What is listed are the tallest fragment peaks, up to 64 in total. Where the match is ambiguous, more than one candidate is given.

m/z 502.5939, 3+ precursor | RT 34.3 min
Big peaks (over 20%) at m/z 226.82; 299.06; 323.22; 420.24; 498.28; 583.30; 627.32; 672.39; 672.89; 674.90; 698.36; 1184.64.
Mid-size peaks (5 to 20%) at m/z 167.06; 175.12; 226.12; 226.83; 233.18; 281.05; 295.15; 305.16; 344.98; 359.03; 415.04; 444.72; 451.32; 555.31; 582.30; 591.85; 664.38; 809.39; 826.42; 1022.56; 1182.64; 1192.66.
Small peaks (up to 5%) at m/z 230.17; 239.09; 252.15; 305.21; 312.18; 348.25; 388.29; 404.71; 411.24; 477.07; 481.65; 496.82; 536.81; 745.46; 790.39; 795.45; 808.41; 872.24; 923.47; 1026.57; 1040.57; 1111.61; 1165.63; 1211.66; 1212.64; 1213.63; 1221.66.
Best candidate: (tmtpro)-DYPQAESVHR [very high, 99%]
Molecular formula: C59[13C]7H101N17[15N]2O21; Calculated mass: 1504.7595 Da; Precursor error: +0.2 ppm; Explained intensity: 43%; Order taken from the database: none
Interpreted peaks:
- y1+, 175.12
- y2+, 312.18
- y3+, 411.24
- y4+, 498.28
- y5+, 627.32
- y6+, 698.36
- y7+, 826.42
- y8+, 923.47
- b1+, 420.24
- b2+, 583.30
- b4+, 808.41
- y2-NH3+, 295.15
- y5-H2O++, 305.16
- y7-NH3+, 809.39
- y7-H2O++, 404.71
- a2+, 555.31
- internal-PQ, 226.12
- cleaved tag, 305.21

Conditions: The peptides result from digestion with trypsin. MS used: Orbitrap Fusion Lumos.